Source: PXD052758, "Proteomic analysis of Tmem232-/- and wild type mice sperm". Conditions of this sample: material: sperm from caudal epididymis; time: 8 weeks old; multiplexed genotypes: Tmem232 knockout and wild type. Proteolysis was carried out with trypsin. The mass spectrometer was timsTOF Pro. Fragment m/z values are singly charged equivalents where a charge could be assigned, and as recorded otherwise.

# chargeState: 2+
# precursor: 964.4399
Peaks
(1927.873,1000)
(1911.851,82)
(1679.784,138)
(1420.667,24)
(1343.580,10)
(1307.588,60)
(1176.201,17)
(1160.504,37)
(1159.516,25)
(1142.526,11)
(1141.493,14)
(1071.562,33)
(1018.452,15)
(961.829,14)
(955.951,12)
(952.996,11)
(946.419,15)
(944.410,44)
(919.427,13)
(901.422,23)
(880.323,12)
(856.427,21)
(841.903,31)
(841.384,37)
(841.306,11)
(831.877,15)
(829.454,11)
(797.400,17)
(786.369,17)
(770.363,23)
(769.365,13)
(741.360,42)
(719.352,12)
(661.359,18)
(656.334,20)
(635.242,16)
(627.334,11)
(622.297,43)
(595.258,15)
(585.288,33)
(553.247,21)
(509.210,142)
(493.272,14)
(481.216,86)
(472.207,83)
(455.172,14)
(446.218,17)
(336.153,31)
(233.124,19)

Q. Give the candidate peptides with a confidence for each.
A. (-17.03)-QHPYLFSQC(+57.02)QAIHC(+57.02)R, secure, 99%

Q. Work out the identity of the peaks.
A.
472.207: y3
585.288: y4
656.334: y5
944.410: y7
1159.516: y9
1679.784: y13
509.210: b4
622.297: b5
769.365: b6
1343.580: b11
1141.493: y9-H2O
831.877: y13-NH3(2+)
481.216: a4
1927.873: p